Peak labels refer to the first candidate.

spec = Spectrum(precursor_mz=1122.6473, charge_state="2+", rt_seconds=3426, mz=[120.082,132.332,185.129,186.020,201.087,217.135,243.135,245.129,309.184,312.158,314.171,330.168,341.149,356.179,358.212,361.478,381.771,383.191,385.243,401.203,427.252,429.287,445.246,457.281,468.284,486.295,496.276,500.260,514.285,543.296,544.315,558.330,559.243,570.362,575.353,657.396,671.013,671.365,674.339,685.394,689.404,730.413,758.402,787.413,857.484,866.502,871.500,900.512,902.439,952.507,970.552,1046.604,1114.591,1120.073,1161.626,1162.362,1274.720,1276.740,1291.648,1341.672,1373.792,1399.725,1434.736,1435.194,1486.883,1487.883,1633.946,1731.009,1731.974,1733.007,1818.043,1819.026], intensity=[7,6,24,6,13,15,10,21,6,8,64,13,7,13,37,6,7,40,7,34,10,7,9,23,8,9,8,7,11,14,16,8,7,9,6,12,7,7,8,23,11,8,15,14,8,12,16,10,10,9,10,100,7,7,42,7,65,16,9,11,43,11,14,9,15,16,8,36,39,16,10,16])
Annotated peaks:
* 575.353 = y5
* 689.404 = y6
* 1046.604 = y9
* 1161.626 = y10
* 1274.720 = y11
* 1373.792 = y12
* 1486.883 = y13
* 1633.946 = y14
* 1731.009 = y15
* 1818.043 = y16
* 185.129 = b2
* 314.171 = b3
* 427.252 = b4
* 514.285 = b5
* 758.402 = b7
* 871.500 = b8
* 970.552 = b9
* 558.330 = y5-17
* 857.484 = y15-17^2+
* 900.512 = y16-18^2+
* 496.276 = b5-18
* 486.295 = a5
* 730.413 = a7
* 201.087 = internal AE
* 217.135 = internal PF-28
* 243.135 = internal EL
* 245.129 = internal PF
* 312.158 = internal ELS-18
* 330.168 = internal ELS
* 358.212 = internal PFL
* 401.203 = internal AELS
* 445.246 = internal LSPF
* 457.281 = internal PFLV
* 543.296 = internal PLFNA
* 570.362 = internal PFLVI
* 674.339 = internal PLFNAM
* 685.394 = internal PFLVID
* 120.082 = immonium F
* 1487.883 = y13 isotope
Interpretation: IAELSPFLVIDPLFNAMLIK (0.99)
Modified residues: none
Calculated mass: 2243.2639 Da
Precursor error: +7.2 ppm
Explained intensity: 68%
Source protein: Glycoside hydrolase family 37 (Celly_0702, F0RBS0)
Organism: Cellulophaga lytica
Observed mass: 2243.280 Da

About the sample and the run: The study's record names Cellulophaga lytica and Pseudosulfitobacter pseudonitzschiae. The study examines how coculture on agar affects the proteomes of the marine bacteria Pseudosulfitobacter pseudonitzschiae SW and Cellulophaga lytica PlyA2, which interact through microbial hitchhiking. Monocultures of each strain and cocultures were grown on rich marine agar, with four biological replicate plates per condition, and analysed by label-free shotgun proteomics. Sample details: material: cells from agar colonies; medium: RMAR agar (1.2% agar). Enzyme: trypsin. Instrument and fragmentation method: Orbitrap Exploris 480, HCD.